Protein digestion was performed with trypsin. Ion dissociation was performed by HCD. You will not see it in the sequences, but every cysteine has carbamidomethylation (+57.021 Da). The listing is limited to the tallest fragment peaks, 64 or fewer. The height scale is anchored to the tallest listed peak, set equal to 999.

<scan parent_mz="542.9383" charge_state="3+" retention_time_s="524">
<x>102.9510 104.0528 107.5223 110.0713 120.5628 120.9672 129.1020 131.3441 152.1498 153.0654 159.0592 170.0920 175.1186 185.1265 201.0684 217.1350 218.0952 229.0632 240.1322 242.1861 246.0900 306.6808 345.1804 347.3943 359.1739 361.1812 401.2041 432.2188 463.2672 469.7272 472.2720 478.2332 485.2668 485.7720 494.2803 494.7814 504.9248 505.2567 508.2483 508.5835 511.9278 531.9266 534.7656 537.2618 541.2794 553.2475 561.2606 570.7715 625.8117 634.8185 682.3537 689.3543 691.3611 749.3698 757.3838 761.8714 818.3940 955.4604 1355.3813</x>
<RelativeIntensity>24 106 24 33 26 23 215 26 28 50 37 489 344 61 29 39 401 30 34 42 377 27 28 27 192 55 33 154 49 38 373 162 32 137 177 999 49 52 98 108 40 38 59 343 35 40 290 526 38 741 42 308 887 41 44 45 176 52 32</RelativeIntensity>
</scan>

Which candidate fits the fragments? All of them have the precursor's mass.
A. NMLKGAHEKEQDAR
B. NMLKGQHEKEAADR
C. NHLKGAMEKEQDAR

Pick B, NMLKGQHEKEAADR. b and y ion matches: 8 for A, 15 for B and 3 for C.

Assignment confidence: 0.99
Fragment annotation:
y12^2: 691.3611
y11^2: 634.8185
y10^2: 570.7715
a2: 218.0952
b2: 246.0900
y1: 175.1186
p-NH3^3: 537.2618
y6: 689.3543
y5: 561.2606
b3: 359.1739
y7: 818.3940
y8^2: 478.2332
y4: 432.2188
imm M: 104.0528
y3: 361.1812
y8: 955.4604
y13^3 M+1: 505.2567
y13^3: 504.9248
internal-LK: 242.1861
y12-H2O^2: 682.3537
b8^2: 469.7272
y11-H2O^2: 625.8117
imm H: 110.0713
b2-NH3: 229.0632
y6^2: 345.1804